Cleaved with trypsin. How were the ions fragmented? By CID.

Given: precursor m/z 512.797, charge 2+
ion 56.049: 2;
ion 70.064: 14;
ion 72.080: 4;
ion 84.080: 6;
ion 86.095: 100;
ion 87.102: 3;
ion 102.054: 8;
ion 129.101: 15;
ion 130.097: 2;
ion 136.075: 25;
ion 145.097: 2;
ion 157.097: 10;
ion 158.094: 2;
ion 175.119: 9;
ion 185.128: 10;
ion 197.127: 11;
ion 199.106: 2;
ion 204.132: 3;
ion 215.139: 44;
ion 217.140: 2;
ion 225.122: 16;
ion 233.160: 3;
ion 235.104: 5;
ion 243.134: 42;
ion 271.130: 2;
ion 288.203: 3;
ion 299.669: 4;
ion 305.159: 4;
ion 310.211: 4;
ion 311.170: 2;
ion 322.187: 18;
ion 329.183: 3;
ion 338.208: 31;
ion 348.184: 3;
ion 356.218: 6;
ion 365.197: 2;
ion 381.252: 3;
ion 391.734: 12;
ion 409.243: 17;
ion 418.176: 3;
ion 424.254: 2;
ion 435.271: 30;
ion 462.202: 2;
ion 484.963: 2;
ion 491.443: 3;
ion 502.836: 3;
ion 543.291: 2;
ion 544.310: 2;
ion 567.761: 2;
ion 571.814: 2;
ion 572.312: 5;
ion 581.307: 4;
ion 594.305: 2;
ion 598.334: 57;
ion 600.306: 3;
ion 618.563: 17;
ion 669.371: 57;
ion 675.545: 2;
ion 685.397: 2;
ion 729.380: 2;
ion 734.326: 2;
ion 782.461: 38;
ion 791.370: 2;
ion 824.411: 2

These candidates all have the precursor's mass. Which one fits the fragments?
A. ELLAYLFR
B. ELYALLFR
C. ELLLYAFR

The answer is A. Number of matched b and y ions: 10 for A, 6 for B and 7 for C.

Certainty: near certain
Assigned peaks: immonium L/I (86.095); a1 (102.054); immonium Y (136.075); y1-17 (158.094); y1 (175.119); internal LA (185.128); a2 (215.139); b2-18 (225.122); b2 (243.134); y4^2 (299.669); y2-17 (305.159); y2 (322.187); b3-18 (338.208); b3 (356.218); y6^2 (391.734); b4-18 (409.243); y3 (435.271); b5-18 (572.312); y4-17 (581.307); y4 (598.334); y5 (669.371); b6-18 (685.397); y6 (782.461)